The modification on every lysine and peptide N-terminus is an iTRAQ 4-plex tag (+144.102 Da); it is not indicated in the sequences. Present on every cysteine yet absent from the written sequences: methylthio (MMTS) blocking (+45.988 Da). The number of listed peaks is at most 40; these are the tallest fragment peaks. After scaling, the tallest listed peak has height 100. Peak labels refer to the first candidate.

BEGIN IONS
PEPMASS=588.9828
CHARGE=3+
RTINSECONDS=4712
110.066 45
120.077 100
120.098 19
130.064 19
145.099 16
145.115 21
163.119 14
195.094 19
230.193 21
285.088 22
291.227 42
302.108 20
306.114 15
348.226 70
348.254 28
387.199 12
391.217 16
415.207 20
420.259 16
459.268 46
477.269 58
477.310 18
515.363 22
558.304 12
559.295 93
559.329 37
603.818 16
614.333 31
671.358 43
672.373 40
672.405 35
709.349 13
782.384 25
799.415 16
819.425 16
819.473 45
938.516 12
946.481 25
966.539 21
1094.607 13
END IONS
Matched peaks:
- a1, 230.19
- y3-H2O, 459.27
- y3, 477.27
- b3, 559.30
- y9(2+), 603.82
- y4, 614.33
- y5, 671.36
- b4, 672.37
- b10(2+), 709.35
- y6-NH3, 782.38
- y6, 799.42
- y7, 946.48
Best match: LWDLFFQGHEGK (99%)
Elemental formula: C79[13C]6H121N19[15N]2O20 | Cleavages seen: 8 of 11 | Residues the ladder does not order: L1-D3, G11-K12

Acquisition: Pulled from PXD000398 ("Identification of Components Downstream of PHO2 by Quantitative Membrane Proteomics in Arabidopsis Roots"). The sample derives from Arabidopsis thaliana. Conditions of this sample: material: root; fraction: SCX fraction 48. Proteolytic enzyme: trypsin. Measured on TripleTOF 5600.